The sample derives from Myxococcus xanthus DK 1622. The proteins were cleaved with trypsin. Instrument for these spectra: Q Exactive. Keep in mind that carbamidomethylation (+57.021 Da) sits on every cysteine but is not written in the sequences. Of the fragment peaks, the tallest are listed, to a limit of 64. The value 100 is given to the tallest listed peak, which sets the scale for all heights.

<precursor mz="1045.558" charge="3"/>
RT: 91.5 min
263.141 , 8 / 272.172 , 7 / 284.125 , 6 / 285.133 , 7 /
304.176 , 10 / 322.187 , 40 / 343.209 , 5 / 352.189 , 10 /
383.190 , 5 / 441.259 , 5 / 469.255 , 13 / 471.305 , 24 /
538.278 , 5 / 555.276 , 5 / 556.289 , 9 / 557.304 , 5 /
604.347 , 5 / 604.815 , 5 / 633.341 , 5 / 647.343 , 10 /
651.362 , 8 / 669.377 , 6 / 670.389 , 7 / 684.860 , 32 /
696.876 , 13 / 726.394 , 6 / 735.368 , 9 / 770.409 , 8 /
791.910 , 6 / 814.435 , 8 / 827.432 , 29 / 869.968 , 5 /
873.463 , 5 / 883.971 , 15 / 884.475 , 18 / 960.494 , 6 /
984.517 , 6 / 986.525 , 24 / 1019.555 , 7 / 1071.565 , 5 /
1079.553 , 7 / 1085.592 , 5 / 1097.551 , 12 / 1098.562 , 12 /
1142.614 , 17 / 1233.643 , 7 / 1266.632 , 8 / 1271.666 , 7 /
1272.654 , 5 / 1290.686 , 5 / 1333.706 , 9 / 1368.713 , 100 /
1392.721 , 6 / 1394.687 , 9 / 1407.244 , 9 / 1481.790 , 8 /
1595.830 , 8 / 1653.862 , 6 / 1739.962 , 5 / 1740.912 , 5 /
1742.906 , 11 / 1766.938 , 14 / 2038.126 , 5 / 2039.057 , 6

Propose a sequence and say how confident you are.
AIHFSLGFSHPVVFNLPEGVTAEVDKAPR
Probability: 99%

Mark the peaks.
1368.713 [y13], 322.187 [b3], 684.860 [y13^2+], 827.432 [b15^2+], 471.305 [y4], 986.525 [y9], 884.475 [b16^2+ isotope], 1142.614 [y11], 883.971 [b16^2+], 1766.938 [b16], 469.255 [b4], 696.876 [b13^2+], 1098.562 [b10 isotope], 1097.551 [b10], 1742.906 [y16], 647.343 [b12^2+], 304.176 [b3-H2O], 1333.706 [y25^2+], 556.289 [b5], 1407.244 [y26^2+], 770.409 [b14^2+], 814.435 [y7], 1481.790 [y14], 1595.830 [y15], 651.362 [b6-H2O], 1271.666 [y12], 670.389 [internal-PVVFNL], 1233.643 [y23^2+], 1019.555 [y19^2+], 272.172 [y2], 285.133 [internal-HF], 1079.553 [b10-H2O], 726.394 [b7], 669.377 [b6], 284.125 [internal-PEG], 1653.862 [b15], 960.494 [b9], 873.463 [b8], 343.209 [y3], 555.276 [internal-PEGVTA], 441.259 [a4], 1085.592 [y10], 383.190 [internal-PEGV], 538.278 [b5-H2O]

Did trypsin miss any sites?
1: after K26.